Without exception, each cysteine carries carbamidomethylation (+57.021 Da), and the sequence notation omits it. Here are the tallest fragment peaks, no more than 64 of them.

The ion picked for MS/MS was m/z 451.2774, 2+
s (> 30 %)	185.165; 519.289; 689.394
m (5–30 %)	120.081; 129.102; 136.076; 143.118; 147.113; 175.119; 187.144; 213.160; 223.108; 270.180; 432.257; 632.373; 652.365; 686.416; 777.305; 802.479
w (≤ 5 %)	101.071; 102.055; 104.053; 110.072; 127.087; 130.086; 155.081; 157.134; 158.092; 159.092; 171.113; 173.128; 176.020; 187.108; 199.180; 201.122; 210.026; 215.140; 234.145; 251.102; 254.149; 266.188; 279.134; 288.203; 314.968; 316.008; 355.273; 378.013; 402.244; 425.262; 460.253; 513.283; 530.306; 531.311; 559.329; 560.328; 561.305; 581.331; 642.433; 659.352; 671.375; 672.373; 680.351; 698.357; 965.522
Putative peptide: VLGISGSLR 0.99
Modified residues: none
Calculated monoisotopic mass: 900.5393 Da
Bonds covered: 7 of 8
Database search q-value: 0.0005
Measured neutral mass: 900.540 Da
Residues the ladder does not order: G6-S7
Annotation: 175.119 (y1 +R), 288.203 (y2 +L), 432.257 (y4 +GS), 519.289 (y5 +S), 632.373 (y6 +I), 689.394 (y7 +G), 802.479 (y8 +L), 213.160 (b2 +VL), 270.180 (b3 +G), 158.092 (y1-NH3), 672.373 (y7-NH3), 185.165 (a2), 143.118 (int LG-CO), 171.113 (int LG), 173.128 (int IS-CO), 201.122 (int IS)

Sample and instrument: Enzymatic digestion was performed using trypsin. The software merged each recognised isotope cluster into one peak at charge 1.